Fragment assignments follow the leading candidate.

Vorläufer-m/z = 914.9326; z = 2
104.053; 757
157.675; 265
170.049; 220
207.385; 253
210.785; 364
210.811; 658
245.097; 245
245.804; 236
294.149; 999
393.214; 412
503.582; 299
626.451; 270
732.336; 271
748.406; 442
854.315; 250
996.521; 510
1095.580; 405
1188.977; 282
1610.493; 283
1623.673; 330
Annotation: 294.149 y2 +M(ox)K, 393.214 y3 +V, 748.406 y7, 996.521 y9 +TF, 1095.580 y10 +V, 104.053 imm. M
Top hit: SAMSGDGQVTFGQAVVM(ox)K
Confidence: probable, 90%
PTMs: oxidation on M17
Molecular formula: C76H125N21O27S2
Theoretical neutral mass: 1827.8495 Da
Precursor mass error: +0.6 ppm
Intensity explained: 45%
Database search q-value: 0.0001
Source protein: ATP-dependent protease subunit ClpQ (clpQ, P39070)
Position in protein: 18-35
Organism: Bacillus subtilis
Neutral mass: 1827.851 Da
Order not fixed by the main ion series: S1-Q8, T10-F11, G12-V15, M17-K18

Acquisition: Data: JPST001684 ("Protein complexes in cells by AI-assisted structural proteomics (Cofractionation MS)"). The sample was prepared from Bacillus subtilis subsp. subtilis str. 168. The sample: strain: 168. Proteolysis: trypsin. Acquired on Q Exactive.